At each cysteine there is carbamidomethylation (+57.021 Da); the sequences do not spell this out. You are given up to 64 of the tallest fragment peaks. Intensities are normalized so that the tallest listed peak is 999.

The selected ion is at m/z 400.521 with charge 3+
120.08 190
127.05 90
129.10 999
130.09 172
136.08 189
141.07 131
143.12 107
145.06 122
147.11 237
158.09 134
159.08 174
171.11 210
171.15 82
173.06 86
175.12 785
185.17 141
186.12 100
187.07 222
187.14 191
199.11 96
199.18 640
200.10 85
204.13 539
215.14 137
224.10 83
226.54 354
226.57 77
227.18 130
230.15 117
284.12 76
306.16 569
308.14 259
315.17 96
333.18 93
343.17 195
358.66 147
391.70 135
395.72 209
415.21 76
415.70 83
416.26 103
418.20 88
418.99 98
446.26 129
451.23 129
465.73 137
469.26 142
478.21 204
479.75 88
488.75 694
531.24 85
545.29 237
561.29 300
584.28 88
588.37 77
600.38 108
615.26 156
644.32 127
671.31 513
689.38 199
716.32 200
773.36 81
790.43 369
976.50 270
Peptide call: DGPTLTHGDMR - 99%
Mods: none
Theoretical neutral mass: 1198.5401 Da
Bonds covered: 7 of 10
From protein: GTPase (Ferpe_0985, H9UC52)
Residues: 323-333
Organism: Fervidobacterium pennivorans
Neutral mass: 1198.541 Da
Residues the ladder does not order: D1-G2, T4-L5, G8-D9
Labelled peaks:
145.06,a2
158.09,y1-NH3
173.06,b2
175.12,y1
306.16,y2
308.14,y5++
343.17,y9+++
358.66,y6++
465.73,y8++
478.21,y4
615.26,y5
716.32,y6

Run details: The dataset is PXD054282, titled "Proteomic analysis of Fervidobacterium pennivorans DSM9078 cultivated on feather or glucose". The sample analysed here came from Fervidobacterium pennivorans DSM 9078. Experimental condition: strain: DSM 9078; genome: CP003260. Digestion: trypsin. The mass spectrometer used for acquisition was Orbitrap Exploris 480.